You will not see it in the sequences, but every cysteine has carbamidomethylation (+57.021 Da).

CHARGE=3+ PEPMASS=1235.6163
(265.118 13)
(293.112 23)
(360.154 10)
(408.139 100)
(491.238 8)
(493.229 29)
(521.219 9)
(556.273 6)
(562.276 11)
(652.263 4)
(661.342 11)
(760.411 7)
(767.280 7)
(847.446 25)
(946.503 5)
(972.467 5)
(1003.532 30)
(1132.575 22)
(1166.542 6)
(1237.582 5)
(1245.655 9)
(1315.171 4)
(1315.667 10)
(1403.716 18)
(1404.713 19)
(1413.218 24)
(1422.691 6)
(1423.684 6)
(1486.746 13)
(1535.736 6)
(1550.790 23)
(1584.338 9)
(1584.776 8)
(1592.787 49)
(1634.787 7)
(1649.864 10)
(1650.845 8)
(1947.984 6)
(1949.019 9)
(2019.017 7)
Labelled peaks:
m/z 265.118: a2
m/z 293.112: b2
m/z 360.154: PDF internal
m/z 408.139: b3
m/z 491.238: y4
m/z 493.229: a4
m/z 521.219: b4
m/z 556.273: PDFPV internal
m/z 562.276: y5
m/z 661.342: y6
m/z 760.411: y7
m/z 847.446: y8
m/z 946.503: y9
m/z 1003.532: y10
m/z 1132.575: y11
m/z 1245.655: y12
m/z 1315.171: y26++
m/z 1315.667: y26++ isotope
m/z 1403.716: y14
m/z 1404.713: y28-NH3++
m/z 1413.218: y28++
m/z 1486.746: y29++
m/z 1550.790: y15
m/z 1592.787: y31++
m/z 1649.864: y16
Sequences that fit:
* YEDIPDFPVSTVEGHAGQLVFGTLEGVSVVAMQGR (almost certain)
Mods: none
Elemental formula: C165H254N42O53S
Precursor mass error: +2.1 ppm
Explained intensity: 83%
Cleavages seen: 18 of 34
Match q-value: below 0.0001
Source protein: Purine nucleoside phosphorylase (BATR1942_10025, A0ABN3ZAJ5)
Order not shown by the fragments: Y1-E2, P5-D6, P8-V9, S10-L19, G22-T23, M32-R35

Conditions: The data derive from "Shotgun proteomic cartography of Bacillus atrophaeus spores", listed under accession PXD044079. The biological source of the sample is Bacillus atrophaeus ATCC 9372. The sample: strain: ATCC 9372; material: spores; extract: SDS-PAGE single band, trypsin digest. Cleavage enzyme: trypsin. What were the spectra measured on? Q Exactive HF.